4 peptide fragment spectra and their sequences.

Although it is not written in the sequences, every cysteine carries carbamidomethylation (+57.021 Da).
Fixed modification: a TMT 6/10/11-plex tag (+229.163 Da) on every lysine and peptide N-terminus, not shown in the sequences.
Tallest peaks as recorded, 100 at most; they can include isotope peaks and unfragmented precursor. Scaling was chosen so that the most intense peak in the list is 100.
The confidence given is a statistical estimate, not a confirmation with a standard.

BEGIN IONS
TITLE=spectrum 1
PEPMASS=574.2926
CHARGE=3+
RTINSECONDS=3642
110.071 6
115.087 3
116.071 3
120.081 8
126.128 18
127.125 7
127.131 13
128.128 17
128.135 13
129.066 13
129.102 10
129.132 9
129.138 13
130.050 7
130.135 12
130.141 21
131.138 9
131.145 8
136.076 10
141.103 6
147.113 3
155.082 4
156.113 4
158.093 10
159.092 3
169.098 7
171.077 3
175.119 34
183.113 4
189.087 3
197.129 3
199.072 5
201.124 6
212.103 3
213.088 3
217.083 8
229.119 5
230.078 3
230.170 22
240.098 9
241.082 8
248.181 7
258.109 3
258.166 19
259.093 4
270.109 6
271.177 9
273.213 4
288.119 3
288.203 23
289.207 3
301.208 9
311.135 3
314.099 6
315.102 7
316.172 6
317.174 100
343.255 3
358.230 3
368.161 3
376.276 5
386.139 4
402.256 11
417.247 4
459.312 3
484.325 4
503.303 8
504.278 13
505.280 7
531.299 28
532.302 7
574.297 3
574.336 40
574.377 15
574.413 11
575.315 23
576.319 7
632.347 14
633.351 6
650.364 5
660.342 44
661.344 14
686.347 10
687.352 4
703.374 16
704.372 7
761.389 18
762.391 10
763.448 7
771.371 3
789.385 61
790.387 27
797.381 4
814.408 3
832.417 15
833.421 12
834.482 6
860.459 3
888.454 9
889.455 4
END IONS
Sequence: ATEEEVEQASELR via the M+1 peak
Assignment confidence: 0.99
Chemical formula: C68[13C]4H119N18[15N]O29
Species: Drosophila melanogaster
Labelled peaks:
- y1, 175.119
- y2, 288.203
- y3, 417.247
- y4, 504.278
- y6, 703.374
- y7, 832.417
- b1, 301.208
- b2, 402.256
- b3, 531.299
- b4, 660.342
- b5, 789.385
- b6, 888.454
- y1-NH3, 158.093
- y2-NH3, 271.177
- y6-NH3, 686.347
- y7-H2O, 814.408
- b5-H2O, 771.371
- a1, 273.213
- a3, 503.303
- a4, 632.347
- a5, 761.389
- a6, 860.459
- int. SE-CO, 189.087
- int. SE-H2O, 199.072
- int. EV-CO, 201.124
- int. SE, 217.083
- int. EV, 229.119
- int. EQ-H2O, 240.098
- int. EE-H2O, 241.082
- int. EQ, 258.109
- int. EE, 259.093
- int. ASE-H2O, 270.109
- int. ASE, 288.119
- cleaved tag, 230.170
- reporter ion, 126.128
- reporter ion, 127.125
- reporter ion, 127.131
- reporter ion, 128.128
- reporter ion, 128.135
- reporter ion, 129.132
- reporter ion, 129.138
- reporter ion, 130.135
- reporter ion, 130.141
- reporter ion, 131.138
- reporter ion, 131.145
- y2 M+1, 289.207
- y4 M+1, 505.280
- b3 M+1, 532.302
- a4 M+1, 633.351
- b4 M+1, 661.344
- y6-NH3 M+1, 687.352
- y6 M+1, 704.372
- a5 M+1, 762.391
- b5 M+1, 790.387
- y7 M+1, 833.421
- b6 M+1, 889.455

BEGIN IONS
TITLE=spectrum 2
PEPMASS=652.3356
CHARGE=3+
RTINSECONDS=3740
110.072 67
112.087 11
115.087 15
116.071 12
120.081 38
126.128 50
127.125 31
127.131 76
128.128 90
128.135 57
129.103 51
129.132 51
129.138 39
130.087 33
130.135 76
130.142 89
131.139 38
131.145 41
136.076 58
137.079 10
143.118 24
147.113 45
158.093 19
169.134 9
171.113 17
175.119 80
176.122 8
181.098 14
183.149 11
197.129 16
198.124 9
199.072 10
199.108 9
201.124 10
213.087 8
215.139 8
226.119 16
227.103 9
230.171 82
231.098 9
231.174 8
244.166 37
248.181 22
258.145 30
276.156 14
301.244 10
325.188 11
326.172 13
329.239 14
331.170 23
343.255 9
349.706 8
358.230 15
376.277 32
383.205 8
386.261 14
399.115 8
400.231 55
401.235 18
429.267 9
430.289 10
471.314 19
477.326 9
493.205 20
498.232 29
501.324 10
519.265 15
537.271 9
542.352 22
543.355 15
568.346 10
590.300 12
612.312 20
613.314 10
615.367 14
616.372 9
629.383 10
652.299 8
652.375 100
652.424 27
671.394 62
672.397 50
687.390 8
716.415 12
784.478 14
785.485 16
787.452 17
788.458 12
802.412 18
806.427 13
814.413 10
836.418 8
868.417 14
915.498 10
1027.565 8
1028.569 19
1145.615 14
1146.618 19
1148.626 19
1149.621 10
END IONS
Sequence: VTANTAIYYDPDPQR via the M+2 peak
Assignment confidence: 0.99
Chemical formula: C84[13C]4H134N21[15N]O28
Labelled peaks:
- y1, 175.119
- y3, 400.231
- y5, 612.312
- b1, 329.239
- b2, 430.289
- b3, 501.324
- b4, 615.367
- b5, 716.415
- b6, 787.452
- y1-NH3, 158.093
- y3-NH3, 383.205
- y4-NH3, 498.232
- a1, 301.244
- immonium R-NH3, 112.087
- immonium Y, 136.076
- cleaved tag, 230.171
- reporter ion, 126.128
- reporter ion, 127.125
- reporter ion, 127.131
- reporter ion, 128.128
- reporter ion, 128.135
- reporter ion, 129.132
- reporter ion, 129.138
- reporter ion, 130.135
- reporter ion, 130.142
- reporter ion, 131.139
- reporter ion, 131.145
- immonium Y M+1, 137.079
- y1 M+1, 176.122
- cleaved tag M+1, 231.174
- y3 M+1, 401.235
- y5 M+1, 613.314
- b4 M+1, 616.372
- b6 M+1, 788.458

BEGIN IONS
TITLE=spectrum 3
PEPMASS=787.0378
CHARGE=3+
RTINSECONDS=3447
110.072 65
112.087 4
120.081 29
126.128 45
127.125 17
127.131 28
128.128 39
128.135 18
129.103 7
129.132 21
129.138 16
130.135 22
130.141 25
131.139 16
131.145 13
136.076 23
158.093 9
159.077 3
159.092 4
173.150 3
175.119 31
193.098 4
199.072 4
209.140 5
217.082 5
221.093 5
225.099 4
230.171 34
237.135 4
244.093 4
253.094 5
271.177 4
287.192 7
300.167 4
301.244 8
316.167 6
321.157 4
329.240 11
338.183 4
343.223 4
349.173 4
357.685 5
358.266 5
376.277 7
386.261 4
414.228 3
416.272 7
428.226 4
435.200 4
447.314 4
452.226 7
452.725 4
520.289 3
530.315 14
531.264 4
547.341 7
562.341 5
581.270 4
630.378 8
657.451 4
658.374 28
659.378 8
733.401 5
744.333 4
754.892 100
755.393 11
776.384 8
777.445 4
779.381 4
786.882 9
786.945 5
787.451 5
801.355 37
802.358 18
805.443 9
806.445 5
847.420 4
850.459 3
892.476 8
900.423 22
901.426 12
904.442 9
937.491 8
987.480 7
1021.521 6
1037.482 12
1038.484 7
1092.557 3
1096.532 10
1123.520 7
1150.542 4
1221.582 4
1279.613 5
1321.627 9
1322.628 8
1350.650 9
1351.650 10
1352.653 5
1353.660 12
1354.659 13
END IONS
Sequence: VSNQFSEANDHVGYENYR via the M+1 peak
Assignment confidence: 0.99
Chemical formula: C99[13C]4H149N28[15N]O35
Species: Drosophila melanogaster
Labelled peaks:
- y1, 175.119
- y2, 338.183
- y3, 452.226
- y4, 581.270
- y5, 744.333
- y6, 801.355
- y7, 900.423
- y8, 1037.482
- b1, 329.240
- b2, 416.272
- b3, 530.315
- b4, 658.374
- b5, 805.443
- b6, 892.476
- b7, 1021.521
- b8, 1092.557
- b10, 1321.627
- b12(2+), 779.381
- y1-NH3, 158.093
- y2-NH3, 321.157
- y3-NH3, 435.200
- a1, 301.244
- a4, 630.378
- a5, 777.445
- int. GY-CO, 193.098
- int. SE-H2O, 199.072
- int. HV-CO, 209.140
- int. SE, 217.082
- int. GY, 221.093
- int. DH-CO, 225.099
- int. HV, 237.135
- int. EN, 244.093
- int. DH, 253.094
- immonium H, 110.072
- immonium R-NH3, 112.087
- immonium F, 120.081
- immonium Y, 136.076
- cleaved tag, 230.171
- reporter ion, 126.128
- reporter ion, 127.125
- reporter ion, 127.131
- reporter ion, 128.128
- reporter ion, 128.135
- reporter ion, 129.132
- reporter ion, 129.138
- reporter ion, 130.135
- reporter ion, 130.141
- reporter ion, 131.139
- reporter ion, 131.145
- b4 M+1, 659.378
- y6 M+1, 802.358
- b5 M+1, 806.445
- y7 M+1, 901.426
- y8 M+1, 1038.484
- b10 M+1, 1322.628

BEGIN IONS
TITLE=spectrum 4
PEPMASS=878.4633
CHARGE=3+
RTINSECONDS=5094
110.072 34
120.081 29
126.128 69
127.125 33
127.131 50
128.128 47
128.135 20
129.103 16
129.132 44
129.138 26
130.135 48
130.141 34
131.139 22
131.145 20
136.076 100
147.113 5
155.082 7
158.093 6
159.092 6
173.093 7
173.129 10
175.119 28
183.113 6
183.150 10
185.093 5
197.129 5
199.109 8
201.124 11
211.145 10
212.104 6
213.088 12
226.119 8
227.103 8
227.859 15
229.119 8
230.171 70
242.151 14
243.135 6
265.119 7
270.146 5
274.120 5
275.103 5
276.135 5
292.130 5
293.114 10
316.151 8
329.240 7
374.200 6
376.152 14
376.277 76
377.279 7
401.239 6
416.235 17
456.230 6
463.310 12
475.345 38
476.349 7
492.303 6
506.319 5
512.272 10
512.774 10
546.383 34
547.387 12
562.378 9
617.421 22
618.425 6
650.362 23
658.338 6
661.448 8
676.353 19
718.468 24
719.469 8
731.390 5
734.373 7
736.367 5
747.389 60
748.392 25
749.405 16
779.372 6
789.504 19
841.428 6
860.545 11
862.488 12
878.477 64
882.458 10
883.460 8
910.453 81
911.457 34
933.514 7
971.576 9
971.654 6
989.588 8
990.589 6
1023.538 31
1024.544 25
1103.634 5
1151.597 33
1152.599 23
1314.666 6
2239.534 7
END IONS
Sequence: GEPYAYIQYETVEAATAAVK via the M+1 peak
Assignment confidence: 0.90
Chemical formula: C115[13C]8H188N24[15N]2O37
Species: Drosophila melanogaster
Labelled peaks:
- y1, 376.277
- y2, 475.345
- y3, 546.383
- y4, 617.421
- y5, 718.468
- y6, 789.504
- y7, 860.545
- y8, 989.588
- b2, 416.235
- b4, 676.353
- b5, 747.389
- b6, 910.453
- b7, 1023.538
- b8, 1151.597
- b9, 1314.666
- y8-H2O, 971.576
- b4-H2O, 658.338
- a6, 882.458
- int. AT-H2O, 155.082
- int. AT, 173.093
- int. TV-CO, 173.129
- int. TV-H2O, 183.113
- int. EP-CO, 199.109
- int. TV, 201.124
- int. EP, 227.103
- int. VE, 229.119
- int. IQ, 242.151
- int. YE-CO, 265.119
- int. YE-H2O, 275.103
- int. QY, 292.130
- int. YE, 293.114
- int. PYAYIQ, 736.367
- immonium Y, 136.076
- cleaved tag, 230.171
- reporter ion, 126.128
- reporter ion, 127.125
- reporter ion, 127.131
- reporter ion, 128.128
- reporter ion, 128.135
- reporter ion, 129.132
- reporter ion, 129.138
- reporter ion, 130.135
- reporter ion, 130.141
- reporter ion, 131.139
- reporter ion, 131.145
- y1 M+1, 377.279
- y2 M+1, 476.349
- y3 M+1, 547.387
- y4 M+1, 618.425
- y5 M+1, 719.469
- b5 M+1, 748.392
- a6 M+1, 883.460
- b6 M+1, 911.457
- y8 M+1, 990.589
- b7 M+1, 1024.544
- b8 M+1, 1152.599

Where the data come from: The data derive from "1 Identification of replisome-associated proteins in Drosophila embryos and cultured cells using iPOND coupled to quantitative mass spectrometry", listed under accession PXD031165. Sample species: Drosophila melanogaster. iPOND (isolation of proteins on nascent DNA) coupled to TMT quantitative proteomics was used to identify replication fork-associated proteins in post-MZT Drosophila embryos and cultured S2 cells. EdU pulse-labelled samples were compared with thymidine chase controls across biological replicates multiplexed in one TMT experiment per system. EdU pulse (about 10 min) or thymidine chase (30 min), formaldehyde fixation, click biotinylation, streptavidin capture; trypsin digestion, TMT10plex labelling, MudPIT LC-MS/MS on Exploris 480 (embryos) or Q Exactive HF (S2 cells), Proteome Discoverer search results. Sample conditions: extract: iPOND streptavidin pull-down of EdU-labelled nascent chromatin; multiplexed conditions: EdU pulse and thymidine chase replicates. The proteins were cleaved with trypsin. Fragmentation type: HCD.